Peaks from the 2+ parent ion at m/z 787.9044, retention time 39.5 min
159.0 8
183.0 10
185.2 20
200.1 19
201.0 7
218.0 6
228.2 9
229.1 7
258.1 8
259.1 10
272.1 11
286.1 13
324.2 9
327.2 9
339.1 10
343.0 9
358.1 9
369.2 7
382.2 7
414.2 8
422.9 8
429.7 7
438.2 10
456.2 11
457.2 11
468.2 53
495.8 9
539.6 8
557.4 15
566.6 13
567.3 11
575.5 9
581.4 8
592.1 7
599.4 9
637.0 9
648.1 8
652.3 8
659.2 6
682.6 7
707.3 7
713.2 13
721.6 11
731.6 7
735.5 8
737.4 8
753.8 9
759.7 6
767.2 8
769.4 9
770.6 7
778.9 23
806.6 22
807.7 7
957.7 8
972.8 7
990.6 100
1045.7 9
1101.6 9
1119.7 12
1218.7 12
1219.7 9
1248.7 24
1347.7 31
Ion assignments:
185.2 y(1)
468.2 y(4)
581.4 y(5)
806.6 y(7)
990.6 y(9)
495.8 y(9)²⁺
1119.7 y(10)
1248.7 y(11)
1347.7 y(12)
228.2 b(2)
327.2 b(3)
456.2 b(4)
682.6 b(6)
769.4 b(7)
1101.6 y(10)-H2O
438.2 b(4)-H2O
567.3 b(5)-H2O
200.1 a(2)
557.4 a(5)
778.9 parent-H2O²⁺
807.7 y(7) M+1
Peptide call: QVVEEPSPQLPADR[Label:13C(6)15N(4)] (98%)
Chemical formula: C61[13C]6H109N15[15N]4O24 | Calculated monoisotopic mass: 1573.7976 Da | Bond coverage: 9 of 13 | Protein's organism: Homo sapiens | Residues whose order the peaks leave open: Q1-V2, P8-Q9, P11-D13

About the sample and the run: The origin of the sample is Homo sapiens. Sample conditions: strain: HEK293 Flp-In T-REx; material: whole cell lysate; medium: SILAC DMEM high glucose with 10% dialyzed FBS; time: 72 h after siRNA transfection; silac mix: TRABD siRNA versus non-targeting siRNA. Proteins were cut into peptides with trypsin. Fragmentation: HCD; instrument: Orbitrap Ascend. Fragment tolerance: 0.5 m/z.